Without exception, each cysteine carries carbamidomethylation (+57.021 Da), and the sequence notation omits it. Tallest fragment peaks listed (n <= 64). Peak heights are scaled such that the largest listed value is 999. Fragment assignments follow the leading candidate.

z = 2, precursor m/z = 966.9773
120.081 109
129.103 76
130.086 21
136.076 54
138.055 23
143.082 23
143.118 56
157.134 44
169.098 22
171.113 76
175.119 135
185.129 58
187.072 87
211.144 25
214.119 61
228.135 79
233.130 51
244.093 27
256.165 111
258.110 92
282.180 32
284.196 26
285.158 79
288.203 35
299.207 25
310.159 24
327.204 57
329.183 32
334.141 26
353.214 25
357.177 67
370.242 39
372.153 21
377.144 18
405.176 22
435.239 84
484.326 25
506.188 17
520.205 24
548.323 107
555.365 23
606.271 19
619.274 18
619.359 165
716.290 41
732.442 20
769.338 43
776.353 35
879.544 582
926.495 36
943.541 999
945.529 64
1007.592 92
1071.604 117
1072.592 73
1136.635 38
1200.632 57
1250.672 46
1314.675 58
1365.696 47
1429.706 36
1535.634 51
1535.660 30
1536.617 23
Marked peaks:
120.081: imm F
143.118: a2
157.134: LA-CO internal
171.113: b2
175.119: y1
185.129: LA internal
187.072: GE internal
228.135: b3
244.093: NE internal
258.110: EQ internal
288.203: y2
329.183: a4
334.141: GEF internal
357.177: b4
372.153: NEQ internal
377.144: FDN internal
405.176: AGEF internal
435.239: y3
484.326: y4-CH4SO
506.188: EFDN internal
548.323: y4
555.365: y5-CH4SO
619.274: b6
619.359: y5
716.290: b7-NH3
732.442: y6
879.544: y8-CH4SO
943.541: y8
1071.604: y9
1200.632: y10
1314.675: y11
1429.706: y12
Leading candidate: VAGEFDNEQPNLALM[Oxidation]IR
Estimated confidence: secure
Theoretical neutral mass: 1931.9411 Da
Share of listed intensity explained: 70%
Bonds covered: 14 of 16
Protein: Calpain, putative (Tb08.28A12.350, Q57WJ7)
Position in protein: 545-561
Neutral mass: 1931.940 Da
Order taken from the database: V1-A2, P10-N11

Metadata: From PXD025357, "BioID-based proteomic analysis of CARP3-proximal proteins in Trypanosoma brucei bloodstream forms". The sample under study is from Trypanosoma brucei. Sample conditions: material: cells; time: bloodstream form. The sample was digested using trypsin. MS/MS acquired on Q Exactive. Note that fragments of known charge are reported as if singly charged.